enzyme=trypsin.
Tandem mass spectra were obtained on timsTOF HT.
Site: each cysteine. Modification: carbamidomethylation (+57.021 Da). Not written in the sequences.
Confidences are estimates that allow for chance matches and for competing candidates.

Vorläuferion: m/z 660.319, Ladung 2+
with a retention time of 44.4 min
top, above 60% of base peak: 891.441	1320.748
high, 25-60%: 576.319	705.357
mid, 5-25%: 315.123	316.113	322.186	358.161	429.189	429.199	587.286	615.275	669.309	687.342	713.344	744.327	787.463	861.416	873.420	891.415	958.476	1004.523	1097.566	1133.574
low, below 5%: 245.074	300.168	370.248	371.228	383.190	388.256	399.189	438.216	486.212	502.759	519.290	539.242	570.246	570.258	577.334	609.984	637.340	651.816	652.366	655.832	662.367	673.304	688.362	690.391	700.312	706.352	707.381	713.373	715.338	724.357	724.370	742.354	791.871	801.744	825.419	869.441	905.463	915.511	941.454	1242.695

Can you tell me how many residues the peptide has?
Length: 11 residues.

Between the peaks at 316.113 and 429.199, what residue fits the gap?
The distance between the peaks is 113.086, which fits the residue mass of leucine or isoleucine (L/I), 113.084.

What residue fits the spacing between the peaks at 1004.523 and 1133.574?
The separation is 129.051, consistent with glutamate (E) at residue mass 129.043.

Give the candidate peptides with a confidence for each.
ADELWEGMQIK
Probability correct: 99%

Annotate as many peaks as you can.
LW internal 300.17; b3 316.11; DEL internal 358.16; y3-H2O 370.25; y3-NH3 371.23; y3 388.26; b4 429.20; y8(2+) 502.76; y4 519.29; y5 576.32; a5 587.29; b5 615.28; parent-NH3(2+) 651.82; y6-H2O 687.34; y6 705.36; b6 744.33; y7-H2O 873.42; y7 891.44; y8 1004.52; y9 1133.57

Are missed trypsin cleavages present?
Zero missed sites.

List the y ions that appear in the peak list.
y3, y4, y5, y6, y7, y8 and y9.

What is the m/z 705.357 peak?
What appears at m/z 705.357 is y6, namely the last 6 residues (EGMQIK), charge 1+.

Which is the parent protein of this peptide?
Uncharacterized protein (D1631_12370, A0A3M7TGM6), residues 581 to 591 (shared; other genes: 1).